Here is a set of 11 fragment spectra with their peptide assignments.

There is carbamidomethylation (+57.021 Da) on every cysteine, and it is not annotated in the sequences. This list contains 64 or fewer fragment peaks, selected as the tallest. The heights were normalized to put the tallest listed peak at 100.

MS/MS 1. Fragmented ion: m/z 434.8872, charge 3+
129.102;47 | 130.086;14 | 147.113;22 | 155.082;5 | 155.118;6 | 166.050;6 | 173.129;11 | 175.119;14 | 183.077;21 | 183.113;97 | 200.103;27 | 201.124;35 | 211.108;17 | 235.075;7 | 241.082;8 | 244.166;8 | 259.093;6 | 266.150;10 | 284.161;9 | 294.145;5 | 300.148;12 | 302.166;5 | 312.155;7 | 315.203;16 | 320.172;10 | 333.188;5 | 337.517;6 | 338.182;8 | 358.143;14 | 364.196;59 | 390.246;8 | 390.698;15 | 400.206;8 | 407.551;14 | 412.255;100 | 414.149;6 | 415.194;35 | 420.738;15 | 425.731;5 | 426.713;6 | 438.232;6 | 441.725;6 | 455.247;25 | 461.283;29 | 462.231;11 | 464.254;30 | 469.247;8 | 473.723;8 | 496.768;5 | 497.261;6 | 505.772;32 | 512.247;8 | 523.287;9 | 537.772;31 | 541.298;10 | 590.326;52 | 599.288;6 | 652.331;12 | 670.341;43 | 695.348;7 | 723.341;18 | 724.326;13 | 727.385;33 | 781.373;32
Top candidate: EVM[Oxidation]SLHEASRK (secure, 99%)
Fragment ions: 129.10 -> y1-H2O, 130.09 -> y1-NH3, 147.11 -> y1, 201.12 -> a2, 211.11 -> b2-H2O, 312.16 -> b3-CH4SO, 320.17 -> internal SLH-H2O, 338.18 -> internal SLH, 358.14 -> b3-H2O, 364.20 -> y6++, 390.25 -> y3, 420.74 -> y7++, 455.25 -> y8-H2O++, 461.28 -> y4, 464.25 -> y8++, 505.77 -> y9-CH4SO++, 537.77 -> y9++, 590.33 -> y5, 727.39 -> y6

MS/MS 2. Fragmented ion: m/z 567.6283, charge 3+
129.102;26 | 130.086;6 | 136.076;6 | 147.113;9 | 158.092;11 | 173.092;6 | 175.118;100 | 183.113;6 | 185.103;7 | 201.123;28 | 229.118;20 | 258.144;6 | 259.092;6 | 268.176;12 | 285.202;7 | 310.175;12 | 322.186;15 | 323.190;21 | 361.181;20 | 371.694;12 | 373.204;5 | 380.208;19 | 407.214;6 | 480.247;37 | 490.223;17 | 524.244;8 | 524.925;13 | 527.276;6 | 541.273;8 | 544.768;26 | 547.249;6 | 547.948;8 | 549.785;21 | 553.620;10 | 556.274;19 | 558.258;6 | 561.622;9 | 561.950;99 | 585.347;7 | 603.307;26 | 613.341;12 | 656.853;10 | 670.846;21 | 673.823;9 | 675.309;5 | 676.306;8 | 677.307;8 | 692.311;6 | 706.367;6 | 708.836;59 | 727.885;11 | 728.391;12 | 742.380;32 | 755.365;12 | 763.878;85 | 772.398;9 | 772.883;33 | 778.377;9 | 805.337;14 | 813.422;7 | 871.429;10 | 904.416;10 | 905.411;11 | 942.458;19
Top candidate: KRAQEEAERLEADR (secure, 99%)
Fragment ions: 158.09 -> y1-NH3, 175.12 -> y1, 259.09 -> internal EE, 268.18 -> b2-NH3, 285.20 -> b2, 361.18 -> y3, 371.69 -> b6++, 380.21 -> y6++, 407.21 -> b7++, 480.25 -> y8++, 490.22 -> y4, 524.93 -> y13+++, 541.27 -> b9-NH3++, 544.77 -> y9++, 549.79 -> b9++, 561.62 -> precursor-H2O+++, 561.95 -> precursor-NH3+++, 585.35 -> a5, 603.31 -> y5, 613.34 -> b5, 670.85 -> b11++, 706.37 -> b12++, 708.84 -> y12++, 742.38 -> b6, 755.37 -> b13-NH3++, 763.88 -> b13++, 778.38 -> y13-NH3++, 813.42 -> b7, 871.43 -> y7-NH3, 942.46 -> b8

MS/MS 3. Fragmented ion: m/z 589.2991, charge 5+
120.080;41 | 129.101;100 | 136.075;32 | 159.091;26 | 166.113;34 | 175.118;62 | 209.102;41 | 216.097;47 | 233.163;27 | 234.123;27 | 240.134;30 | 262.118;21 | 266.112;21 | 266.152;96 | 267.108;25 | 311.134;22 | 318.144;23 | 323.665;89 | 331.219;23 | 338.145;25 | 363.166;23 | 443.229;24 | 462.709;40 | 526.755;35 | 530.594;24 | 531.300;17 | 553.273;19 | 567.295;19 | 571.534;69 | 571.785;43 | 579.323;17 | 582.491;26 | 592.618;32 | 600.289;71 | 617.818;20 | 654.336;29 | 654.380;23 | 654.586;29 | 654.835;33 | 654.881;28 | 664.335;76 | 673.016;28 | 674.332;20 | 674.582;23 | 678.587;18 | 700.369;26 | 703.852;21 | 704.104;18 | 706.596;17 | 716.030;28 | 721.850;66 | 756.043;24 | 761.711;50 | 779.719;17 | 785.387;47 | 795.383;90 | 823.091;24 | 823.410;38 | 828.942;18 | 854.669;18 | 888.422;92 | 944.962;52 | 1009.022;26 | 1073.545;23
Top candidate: [Acetyl]-ATNFLAHEKIWFDKFKYDDAERR (secure, 99%)
Fragment ions: 120.08 -> F immonium, 136.08 -> Y immonium, 159.09 -> W immonium, 166.11 -> y2++, 175.12 -> y1, 209.10 -> internal AH, 216.10 -> internal TN, 234.12 -> internal NF-CO, 262.12 -> internal NF, 266.15 -> y4++, 267.11 -> internal HE, 311.13 -> b3-H2O, 323.67 -> y5++, 331.22 -> y2, 338.15 -> internal AHE, 363.17 -> internal TNF, 443.23 -> y10+++, 462.71 -> y7++, 526.76 -> y8++, 530.59 -> y12+++, 531.30 -> y4, 592.62 -> y13+++, 600.29 -> y9++, 664.34 -> y10++, 673.02 -> y15+++, 716.03 -> y16+++, 721.85 -> y11++, 761.71 -> y17+++, 785.39 -> y18+++, 795.38 -> y12++, 823.09 -> y19+++, 888.42 -> y13++, 944.96 -> y14++, 1009.02 -> y15++, 1073.55 -> y16++

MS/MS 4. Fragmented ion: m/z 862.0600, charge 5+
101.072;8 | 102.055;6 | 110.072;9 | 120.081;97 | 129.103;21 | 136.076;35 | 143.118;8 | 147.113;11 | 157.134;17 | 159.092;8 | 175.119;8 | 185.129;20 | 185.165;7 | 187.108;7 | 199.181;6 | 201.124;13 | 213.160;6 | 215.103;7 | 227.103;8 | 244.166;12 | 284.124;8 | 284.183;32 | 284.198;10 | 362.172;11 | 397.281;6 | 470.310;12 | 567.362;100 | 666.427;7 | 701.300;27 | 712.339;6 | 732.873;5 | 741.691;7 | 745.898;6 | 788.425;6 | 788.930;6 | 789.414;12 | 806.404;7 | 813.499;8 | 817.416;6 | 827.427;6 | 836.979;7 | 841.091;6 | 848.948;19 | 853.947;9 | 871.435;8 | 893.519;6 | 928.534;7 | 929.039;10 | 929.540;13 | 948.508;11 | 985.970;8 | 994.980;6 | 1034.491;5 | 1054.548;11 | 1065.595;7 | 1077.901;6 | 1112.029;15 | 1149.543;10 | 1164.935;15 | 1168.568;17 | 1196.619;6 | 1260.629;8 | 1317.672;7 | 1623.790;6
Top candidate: NRWEDPGKQLYNVEATSYALLALLQLKDFDFVPPVVR with an M+1 precursor (probable, 90%)
Fragment ions: 101.07 -> Q immonium, 102.06 -> E immonium, 120.08 -> F immonium, 136.08 -> Y immonium, 157.13 -> internal AL-CO, 159.09 -> W immonium, 175.12 -> y1, 185.13 -> internal AL, 284.18 -> y5++, 362.17 -> internal DFV, 470.31 -> y4, 567.36 -> y5, 666.43 -> y6, 701.30 -> b5, 741.69 -> b19+++, 813.50 -> y7, 836.98 -> y14++, 893.52 -> y15++, 928.53 -> y8, 929.04 -> y16++, 929.54 -> y16++ M+1, 985.97 -> b17-H2O++, 994.98 -> b17++, 1065.60 -> y28+++, 1112.03 -> b19++, 1164.94 -> b30+++, 1168.57 -> b20++, 1260.63 -> b22++

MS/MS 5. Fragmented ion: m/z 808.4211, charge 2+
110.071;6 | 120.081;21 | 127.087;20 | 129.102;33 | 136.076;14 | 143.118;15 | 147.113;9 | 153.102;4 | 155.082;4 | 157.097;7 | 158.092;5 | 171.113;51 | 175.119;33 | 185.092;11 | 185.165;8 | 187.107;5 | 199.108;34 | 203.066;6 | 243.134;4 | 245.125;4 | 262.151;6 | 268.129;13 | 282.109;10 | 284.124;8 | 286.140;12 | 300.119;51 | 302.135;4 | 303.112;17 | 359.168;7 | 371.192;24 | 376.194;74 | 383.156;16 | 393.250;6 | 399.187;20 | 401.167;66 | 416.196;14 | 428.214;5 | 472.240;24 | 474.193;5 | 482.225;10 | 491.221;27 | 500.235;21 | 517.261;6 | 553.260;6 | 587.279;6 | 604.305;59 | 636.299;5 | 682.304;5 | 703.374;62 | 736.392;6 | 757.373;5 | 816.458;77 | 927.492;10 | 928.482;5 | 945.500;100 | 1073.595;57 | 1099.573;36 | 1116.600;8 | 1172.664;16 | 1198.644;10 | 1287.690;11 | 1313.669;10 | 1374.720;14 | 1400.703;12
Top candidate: TPSDVK[Carbamyl]ELVLDNSR (secure, 98%)
Fragment ions: 157.10 -> internal PS-CO, 158.09 -> y1-NH3, 171.11 -> a2, 175.12 -> y1, 185.09 -> internal PS, 199.11 -> b2, 203.07 -> internal SD, 243.13 -> internal EL, 245.13 -> y2-NH3, 262.15 -> y2, 268.13 -> b3-H2O, 282.11 -> internal PSD-H2O, 284.12 -> internal SDV-H2O, 286.14 -> b3, 300.12 -> internal PSD, 302.14 -> internal SDV, 359.17 -> y3-NH3, 376.19 -> y3, 383.16 -> b4-H2O, 399.19 -> internal PSDV, 401.17 -> b4, 472.24 -> a5, 474.19 -> y4-NH3, 482.23 -> b5-H2O, 491.22 -> y4, 500.24 -> b5, 587.28 -> y5-NH3, 604.31 -> y5, 703.37 -> y6, 816.46 -> y7, 927.49 -> y8-H2O, 928.48 -> y8-NH3, 945.50 -> y8, 1099.57 -> y9-NH3, 1116.60 -> y9, 1198.64 -> y10-NH3, 1313.67 -> y11-NH3, 1400.70 -> y12-NH3

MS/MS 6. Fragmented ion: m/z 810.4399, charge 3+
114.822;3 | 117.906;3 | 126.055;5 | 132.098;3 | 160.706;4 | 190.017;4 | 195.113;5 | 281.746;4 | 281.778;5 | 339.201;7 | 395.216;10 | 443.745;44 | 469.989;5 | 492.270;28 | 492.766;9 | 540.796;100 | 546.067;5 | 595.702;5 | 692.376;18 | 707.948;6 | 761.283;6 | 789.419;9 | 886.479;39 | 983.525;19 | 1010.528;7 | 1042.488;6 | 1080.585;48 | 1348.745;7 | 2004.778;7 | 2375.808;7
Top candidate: GSGAAGLLSAPQPLQPPPPPPPPER with an M+1 precursor (probable, 90%)
Fragment ions: 195.11 -> internal PP, 339.20 -> internal QPL, 395.22 -> y7++, 443.75 -> y8++, 492.27 -> y9++, 540.80 -> y10++, 692.38 -> y6, 789.42 -> y7, 886.48 -> y8, 983.53 -> y9, 1010.53 -> b12, 1080.59 -> y10

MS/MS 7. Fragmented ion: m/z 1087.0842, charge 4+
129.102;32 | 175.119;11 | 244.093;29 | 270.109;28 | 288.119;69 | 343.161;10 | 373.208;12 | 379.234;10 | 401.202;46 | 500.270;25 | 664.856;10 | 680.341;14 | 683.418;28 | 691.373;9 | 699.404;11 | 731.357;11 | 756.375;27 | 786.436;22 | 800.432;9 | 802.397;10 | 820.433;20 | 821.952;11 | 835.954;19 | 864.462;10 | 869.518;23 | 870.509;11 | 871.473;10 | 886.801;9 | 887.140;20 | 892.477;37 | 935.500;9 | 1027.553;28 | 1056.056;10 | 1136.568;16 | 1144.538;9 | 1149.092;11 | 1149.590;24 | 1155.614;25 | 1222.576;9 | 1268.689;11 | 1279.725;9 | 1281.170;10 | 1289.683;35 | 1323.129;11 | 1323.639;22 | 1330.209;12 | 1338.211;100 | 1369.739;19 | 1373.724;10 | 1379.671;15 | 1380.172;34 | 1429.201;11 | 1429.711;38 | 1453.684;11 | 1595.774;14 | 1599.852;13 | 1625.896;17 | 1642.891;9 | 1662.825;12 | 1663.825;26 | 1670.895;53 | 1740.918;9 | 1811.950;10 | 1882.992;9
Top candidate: KINELTGIKESDTGLAPPALWDLAADKQTLQSEQPLQVAR (probable, 90%)
Fragment ions: 175.12 -> y1, 244.09 -> internal NE, 379.23 -> internal LAPP, 401.20 -> internal ELTG, 664.86 -> b12++, 680.34 -> internal PPALWD, 683.42 -> y6, 699.40 -> b6, 800.43 -> b15++, 835.95 -> b16++, 892.48 -> y24+++, 1027.55 -> y9, 1056.06 -> y19++, 1149.09 -> y20++, 1149.59 -> y20++ M+1, 1155.61 -> y10, 1268.69 -> y11, 1281.17 -> y23-NH3++, 1289.68 -> y23++, 1338.21 -> y24++, 1369.74 -> y12, 1373.72 -> y25++, 1599.85 -> b15, 1625.90 -> y14, 1642.89 -> a16, 1670.90 -> b16, 1740.92 -> y15, 1811.95 -> y16, 1882.99 -> y17

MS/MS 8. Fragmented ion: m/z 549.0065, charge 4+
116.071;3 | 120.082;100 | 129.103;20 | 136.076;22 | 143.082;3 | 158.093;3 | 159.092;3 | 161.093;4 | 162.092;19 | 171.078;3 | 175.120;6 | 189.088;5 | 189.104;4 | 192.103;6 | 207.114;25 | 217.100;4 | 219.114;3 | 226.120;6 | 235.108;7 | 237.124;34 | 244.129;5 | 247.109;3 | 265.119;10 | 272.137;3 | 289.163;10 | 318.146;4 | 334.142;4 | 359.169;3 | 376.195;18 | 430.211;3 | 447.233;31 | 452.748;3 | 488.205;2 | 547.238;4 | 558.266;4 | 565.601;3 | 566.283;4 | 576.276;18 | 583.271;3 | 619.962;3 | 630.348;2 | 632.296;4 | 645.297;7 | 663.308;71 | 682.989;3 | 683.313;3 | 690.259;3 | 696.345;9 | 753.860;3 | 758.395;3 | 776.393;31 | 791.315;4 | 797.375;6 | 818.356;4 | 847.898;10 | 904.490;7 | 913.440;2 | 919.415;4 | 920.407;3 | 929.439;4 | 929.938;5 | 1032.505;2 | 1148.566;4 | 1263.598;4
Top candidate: FSTYTSDKDEN[Deamidated]KLSEASGGR (secure, 99%)
Fragment ions: 120.08 -> F immonium, 136.08 -> Y immonium, 158.09 -> y1-NH3, 161.09 -> internal ST-CO, 171.08 -> internal ST-H2O, 175.12 -> y1, 189.09 -> internal ST, 207.11 -> a2, 217.10 -> b2-H2O, 235.11 -> b2, 237.12 -> internal TY-CO, 244.13 -> internal DK, 247.11 -> internal TY-H2O, 265.12 -> internal TY, 272.14 -> y3-NH3, 289.16 -> y3, 318.15 -> b3-H2O, 359.17 -> y4-NH3, 376.20 -> y4, 430.21 -> y5-NH3, 447.23 -> y5, 452.75 -> y9++, 558.27 -> y6-H2O, 565.60 -> y16+++, 576.28 -> y6, 619.96 -> y17+++, 632.30 -> y12++, 645.30 -> y7-H2O, 663.31 -> y7, 696.35 -> y13++, 753.86 -> y14++, 776.39 -> y8, 797.38 -> y15++, 847.90 -> y16++, 904.49 -> y9, 929.44 -> y17++, 929.94 -> y17++ M+1, 1148.57 -> y11

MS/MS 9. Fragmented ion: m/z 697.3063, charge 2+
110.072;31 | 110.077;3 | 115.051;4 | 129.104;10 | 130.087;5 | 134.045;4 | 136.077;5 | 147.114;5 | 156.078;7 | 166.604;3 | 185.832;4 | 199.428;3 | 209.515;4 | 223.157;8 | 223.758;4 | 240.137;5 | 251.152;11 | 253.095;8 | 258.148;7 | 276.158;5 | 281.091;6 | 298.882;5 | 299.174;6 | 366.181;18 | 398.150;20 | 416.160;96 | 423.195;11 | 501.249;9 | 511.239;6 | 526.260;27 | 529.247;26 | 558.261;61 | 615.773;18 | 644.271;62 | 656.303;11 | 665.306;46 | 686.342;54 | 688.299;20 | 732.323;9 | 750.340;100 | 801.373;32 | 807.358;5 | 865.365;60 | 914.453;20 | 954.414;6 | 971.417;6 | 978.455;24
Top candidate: YDHLDPTEM[Oxidation]EK (secure, 99%)
Fragment ions: 110.07 -> H immonium, 129.10 -> y1-H2O, 130.09 -> y1-NH3, 136.08 -> Y immonium, 147.11 -> y1, 223.16 -> internal HL-CO, 251.15 -> internal HL, 253.10 -> internal DH, 258.15 -> y2-H2O, 276.16 -> y2, 366.18 -> internal DHL, 398.15 -> b3-H2O, 416.16 -> b3, 423.20 -> y3, 501.25 -> a4, 511.24 -> b4-H2O, 526.26 -> y9-CH4SO++, 529.25 -> b4, 558.26 -> y9++, 615.77 -> y10++, 644.27 -> b5, 665.31 -> precursor-CH4SO++, 686.34 -> y6-CH4SO, 688.30 -> precursor-H2O++, 732.32 -> y6-H2O, 750.34 -> y6, 801.37 -> y7-CH4SO, 865.37 -> y7, 914.45 -> y8-CH4SO, 971.42 -> b8, 978.46 -> y8

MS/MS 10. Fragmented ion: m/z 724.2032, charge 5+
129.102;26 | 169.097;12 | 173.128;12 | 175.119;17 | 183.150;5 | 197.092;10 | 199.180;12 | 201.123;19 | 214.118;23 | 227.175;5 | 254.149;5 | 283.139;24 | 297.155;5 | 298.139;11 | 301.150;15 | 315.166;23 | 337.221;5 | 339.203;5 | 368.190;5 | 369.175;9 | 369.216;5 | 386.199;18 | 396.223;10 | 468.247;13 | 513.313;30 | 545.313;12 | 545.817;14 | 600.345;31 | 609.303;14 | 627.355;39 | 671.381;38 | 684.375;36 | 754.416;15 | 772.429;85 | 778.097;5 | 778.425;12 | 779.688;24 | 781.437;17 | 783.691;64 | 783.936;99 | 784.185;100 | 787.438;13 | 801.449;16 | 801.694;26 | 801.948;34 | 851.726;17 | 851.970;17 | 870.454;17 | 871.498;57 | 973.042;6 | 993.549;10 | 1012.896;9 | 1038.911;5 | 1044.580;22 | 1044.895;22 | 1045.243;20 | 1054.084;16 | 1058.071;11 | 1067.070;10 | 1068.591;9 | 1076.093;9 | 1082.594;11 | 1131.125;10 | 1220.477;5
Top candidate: VNSLAPGPISGTEGLRRLGGPQASLSTKVTASPLQR with an M+1 precursor (probable, 90%)
Fragment ions: 175.12 -> y1, 197.09 -> b2-NH3, 214.12 -> b2, 283.14 -> b3-H2O, 297.16 -> internal PQA, 301.15 -> b3, 315.17 -> internal NSL, 339.20 -> internal PLQ, 386.20 -> internal NSLA, 396.22 -> b4-H2O, 468.25 -> b5-NH3, 513.31 -> y4, 600.35 -> y5, 671.38 -> y6, 754.42 -> y7-H2O, 772.43 -> y7, 871.50 -> y8, 1044.58 -> y31+++

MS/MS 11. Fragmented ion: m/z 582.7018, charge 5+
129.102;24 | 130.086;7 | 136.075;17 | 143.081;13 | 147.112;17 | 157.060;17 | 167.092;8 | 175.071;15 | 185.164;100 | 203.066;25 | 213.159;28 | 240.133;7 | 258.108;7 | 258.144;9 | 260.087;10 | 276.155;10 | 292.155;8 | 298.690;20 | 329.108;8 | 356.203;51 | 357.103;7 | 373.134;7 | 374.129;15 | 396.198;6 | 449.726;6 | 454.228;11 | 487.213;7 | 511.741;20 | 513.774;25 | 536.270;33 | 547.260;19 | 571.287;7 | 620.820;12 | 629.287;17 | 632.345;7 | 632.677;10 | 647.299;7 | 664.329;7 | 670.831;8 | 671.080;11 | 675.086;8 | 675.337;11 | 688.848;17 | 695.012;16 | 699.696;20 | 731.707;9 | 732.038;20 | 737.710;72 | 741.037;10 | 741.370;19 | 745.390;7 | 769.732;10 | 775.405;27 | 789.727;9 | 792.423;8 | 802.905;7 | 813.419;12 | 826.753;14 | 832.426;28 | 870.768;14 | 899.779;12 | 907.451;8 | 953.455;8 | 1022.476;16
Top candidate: LVSDGNINSDRIQEKVDSIDDRHRK (secure, 99%)
Fragment ions: 129.10 -> y1-H2O, 130.09 -> y1-NH3, 147.11 -> y1, 175.07 -> internal SD-CO, 185.16 -> a2, 203.07 -> internal SD, 213.16 -> b2, 240.13 -> internal EK-H2O, 258.11 -> internal QE, 258.14 -> internal EK, 260.09 -> internal SDG, 298.69 -> y4++, 356.20 -> y5++, 374.13 -> internal SDGN, 454.23 -> b5-H2O, 513.77 -> y8++, 571.29 -> y9++, 620.82 -> y10++, 632.35 -> y15+++, 632.68 -> y15+++ M+1, 699.70 -> y17+++, 737.71 -> y18+++, 775.41 -> y19+++, 832.43 -> y21+++, 870.77 -> y22+++, 899.78 -> y23+++

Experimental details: Source organism: Homo sapiens. Digest: trypsin. These are HCD spectra.